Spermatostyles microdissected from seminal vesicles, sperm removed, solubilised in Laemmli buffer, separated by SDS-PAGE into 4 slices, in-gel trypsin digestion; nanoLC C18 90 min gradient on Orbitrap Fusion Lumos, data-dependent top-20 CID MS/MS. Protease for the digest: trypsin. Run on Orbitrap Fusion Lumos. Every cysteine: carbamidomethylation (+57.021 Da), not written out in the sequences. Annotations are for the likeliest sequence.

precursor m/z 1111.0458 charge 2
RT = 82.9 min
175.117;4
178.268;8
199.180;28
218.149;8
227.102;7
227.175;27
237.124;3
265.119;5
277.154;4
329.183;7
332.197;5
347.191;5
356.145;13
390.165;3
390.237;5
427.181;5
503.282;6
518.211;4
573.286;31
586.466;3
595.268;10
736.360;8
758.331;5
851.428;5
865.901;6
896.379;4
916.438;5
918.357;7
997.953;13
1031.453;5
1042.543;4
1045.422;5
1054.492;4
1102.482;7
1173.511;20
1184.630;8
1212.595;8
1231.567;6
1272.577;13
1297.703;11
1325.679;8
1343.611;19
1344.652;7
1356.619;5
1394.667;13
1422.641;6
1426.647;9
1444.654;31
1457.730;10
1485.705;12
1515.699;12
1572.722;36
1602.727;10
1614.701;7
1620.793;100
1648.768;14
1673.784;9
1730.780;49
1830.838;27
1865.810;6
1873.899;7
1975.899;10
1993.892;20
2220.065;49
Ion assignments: 218.149 (y2) | 347.191 (y3) | 595.268 (y5) | 758.331 (y6) | 918.357 (y7) | 1031.453 (y8) | 1102.482 (y9) | 1173.511 (y10) | 1272.577 (y11) | 1343.611 (y12) | 1444.654 (y13) | 1515.699 (y14) | 1572.722 (y15) | 1673.784 (y16) | 1730.780 (y17) | 865.901 (y17++) | 916.438 (y18++) | 997.953 (y19++) | 1054.492 (y20++) | 227.175 (b2) | 390.237 (b3) | 329.183 (y3-H2O) | 1426.647 (y13-H2O) | 199.180 (a2) | 237.124 (YT-CO internal) | 265.119 (YT internal) | 277.154 (IY internal)
Peptide call: IIYTGTGATAVAAICYPEEAK plus a sodium ion in place of a proton (+21.982 Da), site not determined [90%]
Precursor neutral mass: 2220.077 Da